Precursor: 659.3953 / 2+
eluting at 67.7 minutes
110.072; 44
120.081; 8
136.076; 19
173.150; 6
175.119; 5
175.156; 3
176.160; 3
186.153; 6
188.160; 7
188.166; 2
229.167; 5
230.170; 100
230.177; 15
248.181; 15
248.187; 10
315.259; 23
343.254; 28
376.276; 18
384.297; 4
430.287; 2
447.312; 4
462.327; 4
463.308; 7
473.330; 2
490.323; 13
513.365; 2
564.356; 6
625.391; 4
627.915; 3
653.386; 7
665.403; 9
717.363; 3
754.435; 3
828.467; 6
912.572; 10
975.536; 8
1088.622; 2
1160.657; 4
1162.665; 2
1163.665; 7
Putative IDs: {"[TMT6plex]-LFYTTSK[TMT6plex]": 0.99}
Modifications: a TMT 6/10/11-plex tag on the N-terminus and a TMT 6/10/11-plex tag on K7 | Chemical formula: C57[13C]8H102N10[15N]2O16 | Monoisotopic mass: 1316.7746 Da | Intensity explained: 61% | Taxon: Homo sapiens | Precursor neutral mass: 1316.776 Da | Order not shown by the fragments: none
Peak identities:
mz,ion
120.08,immonium F
136.08,immonium Y
230.17,whole tag
315.26,a1
343.25,b1
376.28,y1
462.33,a2
463.31,y2
490.32,b2
564.36,y3
625.39,a3
653.39,b3
665.40,y4
754.44,b4
828.47,y5
975.54,y6

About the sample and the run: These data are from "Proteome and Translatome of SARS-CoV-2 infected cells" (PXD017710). Species sampled: Homo sapiens. Sample conditions: run type: fraction series; material: cells; fraction: 8. Cleavage enzyme: trypsin. The instrument was Q Exactive HF, and the fragmentation method was HCD.